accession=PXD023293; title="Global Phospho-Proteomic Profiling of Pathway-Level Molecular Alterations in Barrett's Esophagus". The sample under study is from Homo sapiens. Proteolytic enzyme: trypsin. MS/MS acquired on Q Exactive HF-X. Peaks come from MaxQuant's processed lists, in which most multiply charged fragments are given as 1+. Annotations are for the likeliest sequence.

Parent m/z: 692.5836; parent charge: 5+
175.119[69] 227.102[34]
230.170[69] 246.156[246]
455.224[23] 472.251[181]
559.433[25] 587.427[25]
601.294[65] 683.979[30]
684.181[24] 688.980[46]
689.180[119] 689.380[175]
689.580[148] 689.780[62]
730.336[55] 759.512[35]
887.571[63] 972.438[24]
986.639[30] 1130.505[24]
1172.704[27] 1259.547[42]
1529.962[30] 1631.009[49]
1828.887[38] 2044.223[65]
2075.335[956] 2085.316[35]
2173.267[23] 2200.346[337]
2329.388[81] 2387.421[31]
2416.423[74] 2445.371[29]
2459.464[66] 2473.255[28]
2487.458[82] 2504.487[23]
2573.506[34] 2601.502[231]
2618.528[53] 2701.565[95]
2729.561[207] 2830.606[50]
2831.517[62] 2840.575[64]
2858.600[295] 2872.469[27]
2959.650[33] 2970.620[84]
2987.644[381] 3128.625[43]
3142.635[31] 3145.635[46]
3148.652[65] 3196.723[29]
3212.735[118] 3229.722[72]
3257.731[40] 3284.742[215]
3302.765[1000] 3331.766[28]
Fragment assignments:
y1: 175.119
int(EP): 227.102
whole tag: 230.170
y2: 246.156
y4-17: 455.224
y4: 472.251
a1: 559.433
b1: 587.427
y5: 601.294
precursor-18^5+: 688.980
precursor-17^5+: 689.180
precursor-17^5+ M+1: 689.380
precursor-17^5+ M+2: 689.580
precursor-17^5+ M+3: 689.780
y6: 730.336
b3: 759.512
b4: 887.571
y8: 972.438
b5: 986.639
y10: 1130.505
b7: 1172.704
y11: 1259.547
b8: 1529.962
b9: 1631.009
y14: 1828.887
b11: 2085.316
b12: 2200.346
b13: 2329.388
b14: 2416.423
a15: 2459.464
y18: 2473.255
b15: 2487.458
a16: 2573.506
b16: 2601.502
a17: 2701.565
b17: 2729.561
a18: 2830.606
b18-18: 2840.575
b18: 2858.600
y22: 2872.469
a19: 2959.650
b19-17: 2970.620
b19: 2987.644
b21-17: 3196.723
Ranked matches: {"(+229.16)-K(+229.16)ATQVGEK(+229.16)TPK(+229.16)DESANQEEPEAR": "almost certain, 99%"}
Chemical formula: C136[13C]16H252N36[15N]4O50
Calculated monoisotopic mass: 3457.8824 Da
Share of listed intensity explained: 57%
Source protein: Vasodilator-stimulated phosphoprotein (VASP, P50552)
Organism: Homo sapiens
Stretches of unproven order: A2-T3, G6-E7, P10-K11, P20-E21